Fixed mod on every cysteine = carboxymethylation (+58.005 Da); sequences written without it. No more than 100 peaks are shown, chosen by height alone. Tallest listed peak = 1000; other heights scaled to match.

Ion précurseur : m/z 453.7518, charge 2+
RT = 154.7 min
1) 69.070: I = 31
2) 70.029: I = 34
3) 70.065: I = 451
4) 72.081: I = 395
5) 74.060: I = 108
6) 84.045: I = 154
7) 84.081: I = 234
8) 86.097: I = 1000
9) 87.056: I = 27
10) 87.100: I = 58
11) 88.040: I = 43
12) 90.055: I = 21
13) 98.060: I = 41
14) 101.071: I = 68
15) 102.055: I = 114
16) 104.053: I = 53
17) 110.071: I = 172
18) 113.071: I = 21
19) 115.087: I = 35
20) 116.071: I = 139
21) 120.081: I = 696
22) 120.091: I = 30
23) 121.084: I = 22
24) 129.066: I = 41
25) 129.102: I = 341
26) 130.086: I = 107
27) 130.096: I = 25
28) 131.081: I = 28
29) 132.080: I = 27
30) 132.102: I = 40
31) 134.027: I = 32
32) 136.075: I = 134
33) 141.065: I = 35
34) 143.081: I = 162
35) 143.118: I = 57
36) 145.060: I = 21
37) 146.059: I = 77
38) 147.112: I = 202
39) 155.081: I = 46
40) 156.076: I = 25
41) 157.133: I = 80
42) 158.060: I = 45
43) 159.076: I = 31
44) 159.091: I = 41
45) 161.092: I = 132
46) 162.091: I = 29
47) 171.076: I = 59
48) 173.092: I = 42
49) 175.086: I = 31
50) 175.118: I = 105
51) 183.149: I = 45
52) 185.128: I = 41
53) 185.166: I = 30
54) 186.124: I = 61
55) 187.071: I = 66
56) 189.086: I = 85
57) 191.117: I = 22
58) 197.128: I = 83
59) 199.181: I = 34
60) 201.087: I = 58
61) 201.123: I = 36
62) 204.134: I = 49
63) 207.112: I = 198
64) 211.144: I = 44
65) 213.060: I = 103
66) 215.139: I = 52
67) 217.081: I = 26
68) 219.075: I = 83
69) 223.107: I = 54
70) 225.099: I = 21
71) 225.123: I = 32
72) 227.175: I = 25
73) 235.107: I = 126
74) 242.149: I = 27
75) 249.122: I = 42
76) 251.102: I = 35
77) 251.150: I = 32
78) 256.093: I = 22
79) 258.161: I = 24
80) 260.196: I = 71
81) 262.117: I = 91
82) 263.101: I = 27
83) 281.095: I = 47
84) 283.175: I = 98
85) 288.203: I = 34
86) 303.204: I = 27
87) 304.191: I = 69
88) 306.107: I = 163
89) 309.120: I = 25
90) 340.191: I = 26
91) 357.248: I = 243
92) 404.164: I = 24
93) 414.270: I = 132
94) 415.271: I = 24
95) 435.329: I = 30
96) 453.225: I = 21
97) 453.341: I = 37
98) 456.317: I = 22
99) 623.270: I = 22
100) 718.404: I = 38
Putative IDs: {"STDFVPIK": "99%"}
Calculated monoisotopic mass: 905.4858 Da; Precursor mass error: +3.5 ppm; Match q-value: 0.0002; From protein: Microtubule associated protein 1B (MAP1B, F6RH40); Position in protein: 1334-1341; Organism: Callithrix jacchus; Precursor neutral mass: 905.489 Da; Stretches of unproven order: S1-T2, D3-F4
Peak identities: 86.097 Imm-L/I, 120.081 Imm-F, 70.065 Imm-P, 72.081 Imm-V, 129.102 y1-H2O, 357.248 y3, 84.081 Imm-K-NH3, 147.112 y1, 161.092 a2, 235.107 internal DF-CO, 74.060 Imm-T, 130.086 y1-NH3, 189.086 b2, 197.128 internal VP, 260.196 y2, 171.076 b2-H2O, 87.100 Imm-L/I iso1, 183.149 internal PI-CO, 211.144 internal PI, 88.040 Imm-D, 718.404 y6, 263.101 internal DF, 217.081 internal TD, 456.317 y4, 121.084 Imm-F iso1

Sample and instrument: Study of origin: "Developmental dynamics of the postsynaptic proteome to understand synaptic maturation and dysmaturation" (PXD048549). Species listed for the study: Callithrix jacchus and Mus musculus. Postsynaptic density purified by differential and sucrose gradient centrifugation; reduction, carboxymethylation, desalting, trypsin digestion; nano-LC C18 250 min gradient on Q Exactive HF-X, positive mode, top-10 data-dependent acquisition, label-free quantification. Experimental condition: health: normal; time: adult; extract: postsynaptic density fraction. The proteins underwent trypsin digestion. Which instrument and fragmentation? Q Exactive HF-X and HCD.